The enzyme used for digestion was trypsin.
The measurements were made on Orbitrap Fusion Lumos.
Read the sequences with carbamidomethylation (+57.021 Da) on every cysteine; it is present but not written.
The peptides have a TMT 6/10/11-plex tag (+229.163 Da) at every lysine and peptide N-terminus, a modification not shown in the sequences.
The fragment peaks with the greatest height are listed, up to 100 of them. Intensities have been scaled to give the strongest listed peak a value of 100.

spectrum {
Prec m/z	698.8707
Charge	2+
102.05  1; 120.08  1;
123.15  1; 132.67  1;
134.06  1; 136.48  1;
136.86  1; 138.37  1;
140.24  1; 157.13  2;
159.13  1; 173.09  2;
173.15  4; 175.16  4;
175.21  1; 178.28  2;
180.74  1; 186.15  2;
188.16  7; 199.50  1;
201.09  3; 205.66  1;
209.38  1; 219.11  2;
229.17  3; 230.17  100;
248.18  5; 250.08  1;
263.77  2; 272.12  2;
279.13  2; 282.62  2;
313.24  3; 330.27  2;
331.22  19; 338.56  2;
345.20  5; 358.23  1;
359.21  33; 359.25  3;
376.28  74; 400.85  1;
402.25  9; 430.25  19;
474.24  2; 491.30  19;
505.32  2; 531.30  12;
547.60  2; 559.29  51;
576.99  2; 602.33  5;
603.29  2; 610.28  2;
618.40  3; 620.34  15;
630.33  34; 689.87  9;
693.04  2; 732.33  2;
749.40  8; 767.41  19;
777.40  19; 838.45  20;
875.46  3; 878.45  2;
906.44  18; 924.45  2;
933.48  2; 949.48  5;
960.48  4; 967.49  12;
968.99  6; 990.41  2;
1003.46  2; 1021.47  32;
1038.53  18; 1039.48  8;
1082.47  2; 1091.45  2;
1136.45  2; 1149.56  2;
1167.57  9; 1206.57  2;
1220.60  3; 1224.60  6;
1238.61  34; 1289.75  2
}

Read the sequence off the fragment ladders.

With m/z 698.8707 and charge 2+, the precursor has a neutral mass of 1395.727 Da.

y series, read from the C-terminus, starting from water plus a proton (19.018):
y1 376.28: +357.26 = K(+229.16)
y2 491.30: +115.02 = D
y3 620.34: +129.04 = E
y4 767.41: +147.07 = F
y5 838.45: +71.04 = A
y6 967.49: +129.04 = E
y7 1038.53: +71.04 = A
From the final y ion to the whole peptide (MH+): 358.20 = E with the terminal +229.16

b ladder, starting at 1.007 for a proton, read from the N-terminus:
b1 359.21: +358.20 = E with the terminal +229.16
b2 430.25: +71.04 = A
b3 559.29: +129.04 = E
b4 630.33: +71.04 = A
b5 777.40: +147.07 = F
b6 906.44: +129.04 = E
b7 1021.47: +115.03 = D
Step from the last b ion to MH+ less water: 357.25 = K(+229.16)

EAEAFEDK is the matched peptide, and its calculated mass is 1395.729 Da.

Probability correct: 99%
Identified fragments:
mz,ion
230.17,intact tag
376.28,y1
559.29,b3
630.33,b4
359.21,b1
1021.47,b7
838.45,y5
491.30,y2
430.25,b2
767.41,y4
331.22,a1
777.40,b5
1038.53,y7
906.44,b6
620.34,y3
967.49,y6
531.30,a3
689.87,prec-H2O²⁺
402.25,a2
749.40,y4-H2O
602.33,y3-H2O
949.48,y6-H2O
359.25,y1-NH3
201.09,int. AE
1003.46,b7-H2O
173.09,int. AE-CO
878.45,a6
272.12,int. AEA
219.11,int. AF
120.08,immonium F
102.05,immonium E